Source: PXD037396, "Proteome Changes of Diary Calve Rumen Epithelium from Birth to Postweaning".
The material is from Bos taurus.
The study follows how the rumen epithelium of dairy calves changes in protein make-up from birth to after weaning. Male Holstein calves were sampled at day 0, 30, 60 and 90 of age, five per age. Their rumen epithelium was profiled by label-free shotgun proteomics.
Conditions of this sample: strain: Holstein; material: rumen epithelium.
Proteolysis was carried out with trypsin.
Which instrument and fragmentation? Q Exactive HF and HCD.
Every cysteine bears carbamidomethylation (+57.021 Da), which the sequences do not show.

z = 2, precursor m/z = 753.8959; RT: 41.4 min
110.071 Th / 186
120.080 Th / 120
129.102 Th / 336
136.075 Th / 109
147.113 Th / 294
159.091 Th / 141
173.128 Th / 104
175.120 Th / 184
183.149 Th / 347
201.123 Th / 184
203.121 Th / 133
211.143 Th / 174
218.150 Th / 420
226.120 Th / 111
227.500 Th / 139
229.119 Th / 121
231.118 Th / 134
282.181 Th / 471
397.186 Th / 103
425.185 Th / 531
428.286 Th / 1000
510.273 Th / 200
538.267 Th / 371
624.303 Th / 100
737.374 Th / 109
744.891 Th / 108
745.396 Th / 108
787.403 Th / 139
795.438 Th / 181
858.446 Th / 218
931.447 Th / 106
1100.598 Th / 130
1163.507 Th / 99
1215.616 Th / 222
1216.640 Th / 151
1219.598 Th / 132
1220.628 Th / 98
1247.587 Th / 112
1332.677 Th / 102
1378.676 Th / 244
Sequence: KYDAFLASESLIK plus a sodium ion in place of a proton (+21.982 Da), site not determined
Confidence: 40%
Precursor neutral mass: 1505.777 Da
Assignments: {"120.08": "Imm-F", "129.10": "y1-H2O+", "136.08": "Imm-Y", "147.11": "y1+", "624.30": "b11++", "744.89": "precursor-H2O++", "745.40": "precursor-NH3++", "1100.60": "y10+", "1215.62": "y11+", "1219.60": "a11+", "1247.59": "b11+", "1378.68": "y12+"}